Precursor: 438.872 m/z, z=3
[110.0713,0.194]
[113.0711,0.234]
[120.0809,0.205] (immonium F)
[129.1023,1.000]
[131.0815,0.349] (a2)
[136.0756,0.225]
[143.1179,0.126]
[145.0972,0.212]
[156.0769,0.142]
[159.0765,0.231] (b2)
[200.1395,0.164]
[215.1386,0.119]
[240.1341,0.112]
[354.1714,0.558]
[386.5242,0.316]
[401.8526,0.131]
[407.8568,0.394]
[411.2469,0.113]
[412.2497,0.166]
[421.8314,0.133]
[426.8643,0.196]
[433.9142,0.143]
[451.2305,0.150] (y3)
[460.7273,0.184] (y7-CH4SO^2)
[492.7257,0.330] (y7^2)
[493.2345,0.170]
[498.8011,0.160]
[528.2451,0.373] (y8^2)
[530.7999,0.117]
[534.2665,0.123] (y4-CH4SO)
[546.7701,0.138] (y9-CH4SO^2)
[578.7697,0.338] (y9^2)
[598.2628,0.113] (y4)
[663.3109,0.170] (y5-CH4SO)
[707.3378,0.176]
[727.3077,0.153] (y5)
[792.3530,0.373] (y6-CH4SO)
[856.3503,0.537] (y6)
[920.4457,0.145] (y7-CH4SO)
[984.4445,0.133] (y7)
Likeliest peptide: GTTAKEEM(+15.99)ERF (99%)
PTMs: oxidation on M8
Molecular formula: C54H87N15O21S
Intensity explained: 43%
Bonds covered: 7 of 10
Residues whose order the peaks leave open: G1-T2, E9-F11

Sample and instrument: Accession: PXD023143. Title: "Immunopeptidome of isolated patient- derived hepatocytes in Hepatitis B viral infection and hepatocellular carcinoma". Material from Homo sapiens was analysed. Sample conditions: extract: HLA-I bound peptides (immunoprecipitation). The experiment did not involve protease digestion of the sample. Instrument and fragmentation method: Orbitrap Fusion Lumos, HCD.